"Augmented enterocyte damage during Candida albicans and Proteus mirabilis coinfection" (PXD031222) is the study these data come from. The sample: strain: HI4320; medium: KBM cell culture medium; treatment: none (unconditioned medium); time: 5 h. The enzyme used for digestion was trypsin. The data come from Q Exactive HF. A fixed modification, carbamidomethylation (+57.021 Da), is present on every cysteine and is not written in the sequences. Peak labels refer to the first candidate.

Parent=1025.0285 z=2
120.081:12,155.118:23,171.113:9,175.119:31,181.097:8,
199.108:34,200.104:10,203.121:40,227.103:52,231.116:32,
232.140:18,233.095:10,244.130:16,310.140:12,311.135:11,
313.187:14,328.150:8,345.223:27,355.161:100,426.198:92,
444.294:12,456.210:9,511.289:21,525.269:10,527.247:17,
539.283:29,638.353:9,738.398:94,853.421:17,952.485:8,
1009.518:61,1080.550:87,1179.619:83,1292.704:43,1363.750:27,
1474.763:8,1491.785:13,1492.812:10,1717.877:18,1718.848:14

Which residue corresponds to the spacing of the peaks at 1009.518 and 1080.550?
For a gap of 71.032, the match is alanine (A), with residue mass 71.037.

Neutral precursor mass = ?
Taking the proton mass 1.00728 off the m/z and then multiplying by 2 gives 2048.042 Da.

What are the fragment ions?
355.161: internal PEQ | 738.398: y6+ | 426.198: internal PEQA | 1080.550: y10+ | 1179.619: y11+ | 1009.518: y9+ | 227.103: internal PE | 1292.704: y12+ | 203.121: a2+ | 199.108: internal TP | 231.116: b2+ | 175.119: y1+ | 539.283: internal PEQAI | 345.223: y3+ | 1363.750: y13+ | 232.140: y2+ | 1717.877: y16+ | 853.421: y7+ | 313.187: internal QAI | 1491.785: y14+ | 444.294: y4+ | 310.140: internal TPE-H2O | 200.104: internal QA | 233.095: internal MT | 638.353: internal PEQAIV | 456.210: internal TPEQ | 171.113: internal VA | 952.485: y8+ | 1474.763: y14-NH3+ | 328.150: internal TPE | 181.097: internal TP-H2O

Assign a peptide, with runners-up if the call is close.
  VMTPEQAIVAGVDYMVIGR: firm, 99%

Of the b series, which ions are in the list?
b2.

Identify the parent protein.
Orotidine 5'-phosphate decarboxylase (pyrF, B4EW04, Proteus mirabilis), residues 204 to 222.